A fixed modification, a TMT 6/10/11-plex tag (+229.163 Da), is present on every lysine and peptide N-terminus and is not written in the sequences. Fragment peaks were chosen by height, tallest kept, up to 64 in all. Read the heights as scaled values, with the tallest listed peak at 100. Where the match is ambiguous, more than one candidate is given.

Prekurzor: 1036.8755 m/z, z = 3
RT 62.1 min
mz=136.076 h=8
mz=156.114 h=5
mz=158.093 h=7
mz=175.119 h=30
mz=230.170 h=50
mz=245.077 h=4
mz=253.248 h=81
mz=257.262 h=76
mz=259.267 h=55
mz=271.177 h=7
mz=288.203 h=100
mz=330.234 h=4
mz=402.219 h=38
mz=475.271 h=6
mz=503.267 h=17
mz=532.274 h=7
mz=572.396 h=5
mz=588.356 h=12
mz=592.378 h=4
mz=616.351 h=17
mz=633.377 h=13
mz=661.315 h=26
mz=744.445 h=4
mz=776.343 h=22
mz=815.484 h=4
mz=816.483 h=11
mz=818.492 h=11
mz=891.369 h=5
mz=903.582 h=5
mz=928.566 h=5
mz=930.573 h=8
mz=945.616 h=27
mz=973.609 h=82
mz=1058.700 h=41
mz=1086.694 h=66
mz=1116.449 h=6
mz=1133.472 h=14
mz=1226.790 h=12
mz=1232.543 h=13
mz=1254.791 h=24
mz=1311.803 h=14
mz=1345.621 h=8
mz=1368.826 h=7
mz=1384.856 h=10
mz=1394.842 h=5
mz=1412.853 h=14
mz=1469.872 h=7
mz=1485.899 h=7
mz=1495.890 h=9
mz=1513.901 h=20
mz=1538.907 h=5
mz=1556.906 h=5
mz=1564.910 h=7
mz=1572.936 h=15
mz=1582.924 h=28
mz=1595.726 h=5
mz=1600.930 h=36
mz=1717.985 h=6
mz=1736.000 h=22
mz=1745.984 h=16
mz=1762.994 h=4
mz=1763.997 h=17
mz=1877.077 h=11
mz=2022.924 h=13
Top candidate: GDTIKIPAGTTSYLVNQDDEEDLR
ID confidence: 0.50
Not ruled out: GDTIKLPAGTTSYLVNQDDEEDLR (0.50)
The sequence fits with Ile and with Leu.
Neutral mass: 3107.605 Da
Peak identities for the leading candidate:
mz=136.076 h=8 label=immonium Y
mz=156.114 h=5 label=none
mz=158.093 h=7 label=y1-NH3
mz=175.119 h=30 label=y1
mz=230.170 h=50 label=intact tag
mz=245.077 h=4 label=internal DE
mz=253.248 h=81 label=none
mz=257.262 h=76 label=none
mz=259.267 h=55 label=none
mz=271.177 h=7 label=y2-NH3
mz=288.203 h=100 label=y2
mz=330.234 h=4 label=none
mz=402.219 h=38 label=b2
mz=475.271 h=6 label=a3
mz=503.267 h=17 label=b3
mz=532.274 h=7 label=y4
mz=572.396 h=5 label=internal TIK
mz=588.356 h=12 label=a4
mz=592.378 h=4 label=b7(2+)
mz=616.351 h=17 label=b4
mz=633.377 h=13 label=none
mz=661.315 h=26 label=y5
mz=744.445 h=4 label=none
mz=776.343 h=22 label=y6
mz=815.484 h=4 label=none
mz=816.483 h=11 label=none
mz=818.492 h=11 label=none
mz=891.369 h=5 label=y7
mz=903.582 h=5 label=none
mz=928.566 h=5 label=none
mz=930.573 h=8 label=none
mz=945.616 h=27 label=a5
mz=973.609 h=82 label=b5
mz=1058.700 h=41 label=a6
mz=1086.694 h=66 label=b6
mz=1116.449 h=6 label=y9-NH3
mz=1133.472 h=14 label=y9
mz=1226.790 h=12 label=a8
mz=1232.543 h=13 label=y10
mz=1254.791 h=24 label=b8
mz=1311.803 h=14 label=b9
mz=1345.621 h=8 label=y11
mz=1368.826 h=7 label=none
mz=1384.856 h=10 label=a10
mz=1394.842 h=5 label=b10-H2O
mz=1412.853 h=14 label=b10
mz=1469.872 h=7 label=none
mz=1485.899 h=7 label=a11
mz=1495.890 h=9 label=b11-H2O
mz=1513.901 h=20 label=b11
mz=1538.907 h=5 label=none
mz=1556.906 h=5 label=none
mz=1564.910 h=7 label=none
mz=1572.936 h=15 label=a12
mz=1582.924 h=28 label=b12-H2O
mz=1595.726 h=5 label=y13
mz=1600.930 h=36 label=b12
mz=1717.985 h=6 label=none
mz=1736.000 h=22 label=a13
mz=1745.984 h=16 label=b13-H2O
mz=1762.994 h=4 label=none
mz=1763.997 h=17 label=b13
mz=1877.077 h=11 label=b14
mz=2022.924 h=13 label=y18

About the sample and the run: The specimen is from Lathyrus oleraceus subsp. oleraceus. Conditions of this sample: material: seed protein isolate. The peptides come from proteins digested with trypsin. Acquisition was done on Q Exactive.